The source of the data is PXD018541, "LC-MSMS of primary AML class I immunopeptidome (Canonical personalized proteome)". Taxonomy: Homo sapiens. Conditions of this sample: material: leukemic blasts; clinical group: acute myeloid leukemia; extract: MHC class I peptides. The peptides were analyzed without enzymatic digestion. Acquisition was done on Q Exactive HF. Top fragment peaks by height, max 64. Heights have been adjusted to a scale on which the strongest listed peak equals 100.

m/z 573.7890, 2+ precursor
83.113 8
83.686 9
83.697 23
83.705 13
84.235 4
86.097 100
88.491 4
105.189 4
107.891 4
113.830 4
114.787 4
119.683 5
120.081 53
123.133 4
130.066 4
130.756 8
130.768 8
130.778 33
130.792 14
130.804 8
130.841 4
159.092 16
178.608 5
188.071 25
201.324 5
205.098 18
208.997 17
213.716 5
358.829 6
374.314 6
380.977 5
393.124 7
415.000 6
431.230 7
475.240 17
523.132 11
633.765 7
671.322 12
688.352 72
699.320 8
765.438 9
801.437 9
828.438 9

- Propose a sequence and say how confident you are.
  {"(pyro)-QSFLNVRNW": 0.99}

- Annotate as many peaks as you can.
  m/z 86.10: immonium L/I
m/z 120.08: immonium F
m/z 159.09: immonium W
m/z 205.10: y_1
m/z 475.24: y_3
m/z 671.32: y_5-17
m/z 688.35: y_5
m/z 801.44: y_6
m/z 828.44: b_7

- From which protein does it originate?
  Ras-related protein Rab-27A (RAB27A, P51159), residues 105 to 113; the same sequence is also encoded elsewhere (other genes: 1).